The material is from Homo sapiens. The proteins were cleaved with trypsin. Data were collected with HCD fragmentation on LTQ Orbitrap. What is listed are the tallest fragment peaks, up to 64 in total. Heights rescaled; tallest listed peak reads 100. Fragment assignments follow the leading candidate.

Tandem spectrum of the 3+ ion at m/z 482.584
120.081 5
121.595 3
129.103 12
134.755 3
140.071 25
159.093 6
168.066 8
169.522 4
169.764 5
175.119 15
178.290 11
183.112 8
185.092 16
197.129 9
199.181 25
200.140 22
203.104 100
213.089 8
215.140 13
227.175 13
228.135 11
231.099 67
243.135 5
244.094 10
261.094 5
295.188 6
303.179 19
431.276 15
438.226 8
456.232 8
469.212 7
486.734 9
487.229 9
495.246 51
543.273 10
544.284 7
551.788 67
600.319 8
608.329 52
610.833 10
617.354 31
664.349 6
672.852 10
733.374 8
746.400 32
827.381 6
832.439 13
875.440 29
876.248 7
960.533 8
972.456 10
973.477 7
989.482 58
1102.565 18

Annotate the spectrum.
203.104 = a(2); 551.788 = y(8)²⁺; 231.099 = b(2); 989.482 = y(7); 608.329 = y(9)²⁺; 495.246 = y(7)²⁺; 746.400 = y(5); 617.354 = y(4); 875.440 = y(6); 199.181 = int IL-CO; 200.140 = int LN-CO; 303.179 = y(2); 1102.565 = y(8); 431.276 = y(3); 175.119 = y(1); 215.140 = int EI-CO; 227.175 = int IL; 228.135 = int LN; 244.094 = int NQ[Deamidated]; 543.273 = y(8)-NH3²⁺; 972.456 = y(7)-NH3; 672.852 = y(10)²⁺; 486.734 = y(7)-NH3²⁺; 438.226 = y(6)²⁺; 213.089 = b(2)-H2O; 159.093 = imm W; 243.135 = int EI

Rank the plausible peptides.
* TEILNQ[Deamidated]EWKQR - 0.98

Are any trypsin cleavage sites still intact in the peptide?
1, on the C-terminal side of K9.

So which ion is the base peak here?
Ion: a(2). m/z: 203.104. Corresponds to the first 2 residues (TE), charge 1+, minus CO.

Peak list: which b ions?
b2.